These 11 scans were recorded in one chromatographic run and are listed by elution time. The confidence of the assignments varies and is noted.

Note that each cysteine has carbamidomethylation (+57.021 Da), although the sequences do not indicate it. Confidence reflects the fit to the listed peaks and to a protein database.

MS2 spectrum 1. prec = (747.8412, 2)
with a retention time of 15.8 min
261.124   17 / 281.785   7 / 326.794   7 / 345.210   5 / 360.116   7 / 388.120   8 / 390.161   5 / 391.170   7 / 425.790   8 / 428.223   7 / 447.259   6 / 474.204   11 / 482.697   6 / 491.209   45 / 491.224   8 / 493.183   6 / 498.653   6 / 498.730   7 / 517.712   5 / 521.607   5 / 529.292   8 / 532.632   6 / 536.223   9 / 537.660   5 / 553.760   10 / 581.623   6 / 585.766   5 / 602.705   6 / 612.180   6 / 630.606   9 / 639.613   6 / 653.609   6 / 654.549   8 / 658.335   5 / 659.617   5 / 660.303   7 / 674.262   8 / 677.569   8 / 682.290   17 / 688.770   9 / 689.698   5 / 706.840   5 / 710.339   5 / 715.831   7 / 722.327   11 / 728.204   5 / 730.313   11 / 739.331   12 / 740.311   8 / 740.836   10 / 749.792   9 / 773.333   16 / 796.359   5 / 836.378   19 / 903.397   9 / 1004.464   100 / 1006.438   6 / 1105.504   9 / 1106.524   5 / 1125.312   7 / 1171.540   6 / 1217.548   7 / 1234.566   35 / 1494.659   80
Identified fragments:
345.21 y3
722.33 y6
836.38 y7
1004.46 y9
1105.50 y10
1234.57 y11
261.12 b2
390.16 b3
491.22 b4
773.33 b7
529.29 y5-64
658.34 y6-64
1217.55 y11-17
682.29 y12-18^2
739.33 parent-17^2
1494.66 parent
Candidate: LM[Oxidation]ETPANEM[Oxidation]TPTK (confidence 0.99)
Mass error: -4.2 ppm
Intensity explained: 49%
Backbone bonds with an ion: 6 of 12
From protein: Cytosol aminopeptidase (LAP3, P00727)
Position in protein: 202-214
Order taken from the database: L1-M2, P5-A6, E8-T10, P11-K13

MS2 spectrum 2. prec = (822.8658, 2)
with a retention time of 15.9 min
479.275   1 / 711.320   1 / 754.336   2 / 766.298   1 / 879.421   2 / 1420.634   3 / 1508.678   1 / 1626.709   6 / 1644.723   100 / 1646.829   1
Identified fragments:
879.42 y8
1420.63 y14
754.34 y15^2
766.30 b8
Candidate: HSGPNSADTANDGFVR (confidence 0.60)

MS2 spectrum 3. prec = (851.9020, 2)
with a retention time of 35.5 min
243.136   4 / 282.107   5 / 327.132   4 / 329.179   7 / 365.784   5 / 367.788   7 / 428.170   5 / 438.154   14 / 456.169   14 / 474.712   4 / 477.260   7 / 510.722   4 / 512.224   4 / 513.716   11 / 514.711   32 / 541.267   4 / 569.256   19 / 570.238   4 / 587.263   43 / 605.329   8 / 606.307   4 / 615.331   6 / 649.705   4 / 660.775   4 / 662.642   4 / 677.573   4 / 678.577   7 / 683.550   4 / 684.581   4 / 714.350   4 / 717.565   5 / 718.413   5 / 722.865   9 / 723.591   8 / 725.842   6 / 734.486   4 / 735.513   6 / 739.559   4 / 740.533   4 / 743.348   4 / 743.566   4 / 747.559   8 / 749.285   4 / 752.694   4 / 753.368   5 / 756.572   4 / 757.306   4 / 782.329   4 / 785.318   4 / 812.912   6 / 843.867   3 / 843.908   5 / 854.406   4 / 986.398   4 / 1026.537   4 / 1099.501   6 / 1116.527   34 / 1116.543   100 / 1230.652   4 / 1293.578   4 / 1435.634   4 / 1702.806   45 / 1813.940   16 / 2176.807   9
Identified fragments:
477.26 y4
605.33 y5
718.41 y6
1116.54 y10
615.33 y11^2
722.87 y13^2
587.26 b5
606.31 y11-18^2
714.35 y13-17^2
456.17 b4-18
569.26 b5-18
570.24 b5-17
782.33 b7-17
1702.81 parent
329.18 internal SQL
Candidate: EESQLPDDAIQTTQK (confidence 0.90)
Mass error: -9.6 ppm
Intensity explained: 47%
Backbone bonds with an ion: 6 of 14
From protein: A-kinase anchoring protein 12 (AKAP12, A0A3Q1MSB2)
Position in protein: 1018-1032
Order taken from the database: S3-Q4, P6-A9, T12-K15

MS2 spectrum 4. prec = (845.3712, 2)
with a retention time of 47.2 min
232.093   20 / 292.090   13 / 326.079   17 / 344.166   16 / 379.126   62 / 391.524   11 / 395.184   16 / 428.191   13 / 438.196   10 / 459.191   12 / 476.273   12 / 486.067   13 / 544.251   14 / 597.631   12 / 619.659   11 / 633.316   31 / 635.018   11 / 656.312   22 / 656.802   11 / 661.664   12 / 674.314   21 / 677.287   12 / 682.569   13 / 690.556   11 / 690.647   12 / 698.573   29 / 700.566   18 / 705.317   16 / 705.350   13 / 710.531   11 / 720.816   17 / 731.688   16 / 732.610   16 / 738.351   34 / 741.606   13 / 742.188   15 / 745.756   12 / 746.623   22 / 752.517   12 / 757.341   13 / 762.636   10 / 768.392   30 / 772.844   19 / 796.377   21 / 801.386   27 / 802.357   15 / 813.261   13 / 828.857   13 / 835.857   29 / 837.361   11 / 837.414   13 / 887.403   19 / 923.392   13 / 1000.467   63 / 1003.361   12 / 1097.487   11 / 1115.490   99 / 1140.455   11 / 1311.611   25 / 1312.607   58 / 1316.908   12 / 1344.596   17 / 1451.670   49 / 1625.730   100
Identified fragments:
633.32 y5
796.38 y6
1000.47 y8
1115.49 y9
1311.61 y11
656.31 y11^2
232.09 b3
379.13 b4
1097.49 y9-18
720.82 y12-18^2
1451.67 y13-64
1140.46 b11-18
459.19 internal M[Oxidation]PVD
Candidate: SSGM[Oxidation]PVDGFYTEEVR (confidence 0.90)
Mass error: -4.3 ppm
Intensity explained: 33%
Backbone bonds with an ion: 6 of 14
From protein: Cancer-related nucleoside-triphosphatase homolog (NTPCR, Q1LZ78)
Position in protein: 28-42
Order taken from the database: S1-G3, P5-V6, G8-F9, T11-R15

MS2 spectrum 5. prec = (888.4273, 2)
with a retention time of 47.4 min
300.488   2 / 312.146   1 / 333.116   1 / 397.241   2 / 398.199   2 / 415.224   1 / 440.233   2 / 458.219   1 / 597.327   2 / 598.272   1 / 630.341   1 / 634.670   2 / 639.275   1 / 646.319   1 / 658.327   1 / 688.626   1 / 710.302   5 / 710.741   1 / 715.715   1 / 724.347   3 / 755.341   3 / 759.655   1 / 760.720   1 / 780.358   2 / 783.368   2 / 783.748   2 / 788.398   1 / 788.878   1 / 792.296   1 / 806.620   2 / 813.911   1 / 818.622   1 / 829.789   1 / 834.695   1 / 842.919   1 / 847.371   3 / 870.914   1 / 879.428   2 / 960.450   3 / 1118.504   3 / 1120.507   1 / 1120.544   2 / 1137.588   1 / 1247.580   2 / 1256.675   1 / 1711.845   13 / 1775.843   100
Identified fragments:
639.28 y5
710.30 y6
847.37 y7
960.45 y8
1118.50 y10
1247.58 y11
724.35 y13^2
1137.59 b11
646.32 y6-64
783.37 y7-64
398.20 b4-18
1120.54 b11-17
879.43 parent-18^2
Candidate: SLQSLEASLHAM[Oxidation]ESTR (confidence 0.90)
Mass error: -6.7 ppm
Intensity explained: 15%
Backbone bonds with an ion: 7 of 15
From protein: Structural maintenance of chromosomes protein 3 (SMC3, O97594)
Position in protein: 759-774
Order taken from the database: S1-Q3, S4-L5, A7-S8, M12-R16

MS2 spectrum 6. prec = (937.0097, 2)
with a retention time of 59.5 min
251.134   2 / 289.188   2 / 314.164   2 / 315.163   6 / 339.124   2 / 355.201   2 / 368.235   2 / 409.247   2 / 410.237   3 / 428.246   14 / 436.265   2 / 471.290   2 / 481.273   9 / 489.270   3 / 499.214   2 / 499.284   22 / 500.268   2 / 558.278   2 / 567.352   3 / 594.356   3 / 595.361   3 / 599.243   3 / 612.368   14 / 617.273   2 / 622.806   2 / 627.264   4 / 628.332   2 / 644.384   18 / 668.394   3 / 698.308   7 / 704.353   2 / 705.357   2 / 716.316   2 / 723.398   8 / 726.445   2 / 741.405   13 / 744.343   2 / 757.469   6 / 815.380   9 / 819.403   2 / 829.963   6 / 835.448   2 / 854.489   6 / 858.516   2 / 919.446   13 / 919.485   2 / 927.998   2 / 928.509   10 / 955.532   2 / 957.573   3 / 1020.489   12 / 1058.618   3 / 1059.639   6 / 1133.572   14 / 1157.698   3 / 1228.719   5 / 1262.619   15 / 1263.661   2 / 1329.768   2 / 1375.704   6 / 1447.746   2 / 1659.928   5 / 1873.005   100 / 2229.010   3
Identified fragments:
644.38 y5
757.47 y6
858.52 y7
957.57 y8
1058.62 y9
1157.70 y10
1228.72 y11
1329.77 y12
829.96 y16^2
716.32 b8
815.38 b9
627.26 b7-18
698.31 b8-18
928.00 parent-18^2
928.51 parent-17^2
1873.01 parent
Candidate: VDGSGQTAVTVTLPFRPK (confidence 0.99)
Mass error: -3.0 ppm
Intensity explained: 44%
Backbone bonds with an ion: 9 of 17
From protein: Low-density lipoprotein receptor-related protein 2 (LRP2, F1N6H1)
Position in protein: 2617-2634
Order taken from the database: V1-D2, G3-Q6, P14-K18
Probably mixed in: SVQLAIEITTNSQEAAAK, 2+, precursor 937.49. Ions: y3 289.19, b3 315.16, b4 428.25, b5 499.28, b6 612.37, y7 704.35, b7 741.41, b8 854.49, y9 919.45, y10 1020.49, y11 1133.57, y12 1262.62, y13 1375.70

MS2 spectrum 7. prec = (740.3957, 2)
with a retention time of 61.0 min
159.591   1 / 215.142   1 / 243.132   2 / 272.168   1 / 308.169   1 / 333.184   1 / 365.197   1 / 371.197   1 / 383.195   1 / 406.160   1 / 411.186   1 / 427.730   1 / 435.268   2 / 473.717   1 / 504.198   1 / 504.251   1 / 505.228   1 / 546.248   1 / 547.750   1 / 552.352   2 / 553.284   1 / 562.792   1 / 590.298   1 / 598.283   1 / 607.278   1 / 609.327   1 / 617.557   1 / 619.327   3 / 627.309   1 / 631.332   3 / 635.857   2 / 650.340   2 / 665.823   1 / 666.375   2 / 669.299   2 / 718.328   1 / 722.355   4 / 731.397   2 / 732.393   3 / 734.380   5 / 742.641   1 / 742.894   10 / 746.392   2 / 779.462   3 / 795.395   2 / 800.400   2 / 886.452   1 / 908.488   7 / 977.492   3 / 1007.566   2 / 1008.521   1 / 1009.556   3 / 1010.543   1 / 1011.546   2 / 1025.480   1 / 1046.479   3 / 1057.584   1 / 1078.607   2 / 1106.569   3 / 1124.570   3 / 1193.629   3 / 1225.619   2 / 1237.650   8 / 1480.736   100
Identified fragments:
666.38 y5
779.46 y6
908.49 y7
1009.56 y8
1124.57 y9
562.79 y9^2
1237.65 y10
619.33 y10^2
243.13 b2
1106.57 y9-18
215.14 a2
731.40 parent-18^2
Candidate: ELLDTELDLYKK (confidence 0.90)
Mass error: -6.7 ppm
Intensity explained: 16%
Backbone bonds with an ion: 6 of 11
From protein: RNA-binding protein 26 (RBM26, A0A3Q1MNU7)
Position in protein: 823-834
Order taken from the database: E1-L2, D8-K12
Probably mixed in: ARFEELNADLFR, 2+, precursor 740.87. Ions: y3 435.27, b4 504.25, y8 977.49, b9 1046.48

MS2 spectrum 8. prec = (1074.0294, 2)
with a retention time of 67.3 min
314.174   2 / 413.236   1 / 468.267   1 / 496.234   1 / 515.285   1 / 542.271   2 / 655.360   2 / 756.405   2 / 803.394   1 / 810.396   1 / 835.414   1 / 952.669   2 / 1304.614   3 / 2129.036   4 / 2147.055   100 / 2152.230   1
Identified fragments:
496.23 y4
835.41 y7
1304.61 y11
803.39 y14^2
413.24 b4
542.27 b5
655.36 b6
756.41 b7
2147.06 parent
Candidate: EVALEITSPEDKPEISFDK (confidence 0.90)
Mass error: -11.1 ppm
Intensity explained: 91%
Backbone bonds with an ion: 7 of 18
From protein: Complex I intermediate-associated protein 30, mitochondrial (NDUFAF1, E1BAZ2)
Position in protein: 173-191
Order taken from the database: E1-L4, P9-K12, P13-I15, S16-K19

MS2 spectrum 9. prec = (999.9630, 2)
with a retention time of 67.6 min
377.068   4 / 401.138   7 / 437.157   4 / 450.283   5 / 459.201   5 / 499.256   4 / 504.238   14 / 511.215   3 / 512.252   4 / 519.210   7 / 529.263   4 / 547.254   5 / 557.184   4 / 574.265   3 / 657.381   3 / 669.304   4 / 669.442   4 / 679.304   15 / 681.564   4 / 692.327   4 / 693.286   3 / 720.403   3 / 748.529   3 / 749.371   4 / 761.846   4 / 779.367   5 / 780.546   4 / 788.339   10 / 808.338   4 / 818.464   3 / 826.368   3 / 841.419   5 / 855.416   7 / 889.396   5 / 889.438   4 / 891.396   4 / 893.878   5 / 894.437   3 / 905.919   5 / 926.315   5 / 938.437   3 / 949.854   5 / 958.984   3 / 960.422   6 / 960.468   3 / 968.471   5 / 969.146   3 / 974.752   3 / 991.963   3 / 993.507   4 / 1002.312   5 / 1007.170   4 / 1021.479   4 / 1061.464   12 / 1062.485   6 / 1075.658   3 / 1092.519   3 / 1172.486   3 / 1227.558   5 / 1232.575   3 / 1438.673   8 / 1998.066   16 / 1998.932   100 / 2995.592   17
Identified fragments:
529.26 y4
788.34 y7
889.40 y8
960.42 y9
512.25 y4-17
679.30 b6-18
808.34 b7-17
1021.48 b9-18
1092.52 b10-18
1998.93 parent
Candidate: EGSYLFQLTATGSDQPER (confidence 0.60)

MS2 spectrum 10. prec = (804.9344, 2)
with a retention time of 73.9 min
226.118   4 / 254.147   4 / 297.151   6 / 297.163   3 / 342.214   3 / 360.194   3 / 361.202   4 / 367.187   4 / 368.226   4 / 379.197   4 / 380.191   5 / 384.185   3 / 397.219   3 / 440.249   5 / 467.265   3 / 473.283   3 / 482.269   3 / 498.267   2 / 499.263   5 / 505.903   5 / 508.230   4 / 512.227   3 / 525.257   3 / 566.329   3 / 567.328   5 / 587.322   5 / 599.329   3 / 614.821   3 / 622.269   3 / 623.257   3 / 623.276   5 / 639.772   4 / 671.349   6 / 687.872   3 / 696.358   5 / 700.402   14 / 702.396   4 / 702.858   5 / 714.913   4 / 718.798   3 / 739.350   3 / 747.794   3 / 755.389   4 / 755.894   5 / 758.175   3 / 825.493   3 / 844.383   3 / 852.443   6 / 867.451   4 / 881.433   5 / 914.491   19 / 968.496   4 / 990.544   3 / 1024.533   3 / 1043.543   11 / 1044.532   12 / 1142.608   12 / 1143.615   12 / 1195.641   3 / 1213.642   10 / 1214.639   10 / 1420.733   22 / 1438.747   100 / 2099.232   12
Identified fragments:
360.19 y3
473.28 y4
587.32 y5
700.40 y6
914.49 y8
1043.54 y9
1142.61 y10
1213.64 y11
671.35 y12^2
1438.75 y13
755.39 y14^2
467.27 b5
566.33 b6
1195.64 y11-18
1420.73 y13-18
379.20 b4-17
226.12 internal PQ
297.15 internal APQ
755.89 y14^2 iso1
1143.62 y10 iso1
1214.64 y11 iso1
Candidate: VAPQAVEDVLNIANR (confidence 0.99)
Mass error: -5.5 ppm
Intensity explained: 59%
Backbone bonds with an ion: 11 of 14
From protein: NAD kinase 2, mitochondrial (NADK2, A0A3Q1LR42)
Position in protein: 439-453
Order taken from the database: D8-V9, A13-R15

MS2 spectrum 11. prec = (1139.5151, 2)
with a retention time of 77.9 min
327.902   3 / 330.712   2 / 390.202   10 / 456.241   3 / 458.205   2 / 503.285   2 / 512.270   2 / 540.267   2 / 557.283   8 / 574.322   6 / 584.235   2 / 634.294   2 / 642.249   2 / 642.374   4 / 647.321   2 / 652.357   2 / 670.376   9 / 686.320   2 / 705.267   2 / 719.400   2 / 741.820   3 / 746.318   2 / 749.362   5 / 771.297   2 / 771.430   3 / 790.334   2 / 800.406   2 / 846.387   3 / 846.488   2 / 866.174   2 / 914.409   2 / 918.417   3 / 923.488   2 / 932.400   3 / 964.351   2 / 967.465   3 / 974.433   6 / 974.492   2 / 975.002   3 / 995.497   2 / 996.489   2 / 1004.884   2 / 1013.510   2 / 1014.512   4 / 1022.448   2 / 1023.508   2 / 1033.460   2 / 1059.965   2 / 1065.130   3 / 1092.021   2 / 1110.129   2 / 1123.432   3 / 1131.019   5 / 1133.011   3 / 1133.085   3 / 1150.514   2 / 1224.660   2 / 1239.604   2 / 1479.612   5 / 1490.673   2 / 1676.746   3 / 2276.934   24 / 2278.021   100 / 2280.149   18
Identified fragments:
390.20 y3
503.29 y4
574.32 y5
1022.45 y8
1150.51 y9
1479.61 y12
557.28 b5
670.38 b6
1013.51 b9
540.27 b5-17
652.36 b6-18
995.50 b9-18
996.49 b9-17
642.37 a6
1131.02 parent-17^2
2278.02 parent
Candidate: TLDQVLEDVDQCCQALSQR (confidence 0.90)
Mass error: -9.2 ppm
Intensity explained: 51%
Backbone bonds with an ion: 9 of 18
From protein: Metaxin-2 (MTX2, F6RBN9)
Position in protein: 179-197
Order taken from the database: T1-V5, D8-V9, C12-Q14, S17-R19

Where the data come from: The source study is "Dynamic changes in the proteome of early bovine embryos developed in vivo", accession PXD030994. organism=Bos taurus. Conditions of this sample: strain: Holstein (donor dams); material: pooled embryos; setting: developed in vivo; time: blastocyst. Digestion was done with trypsin. MS instrument: timsTOF Pro.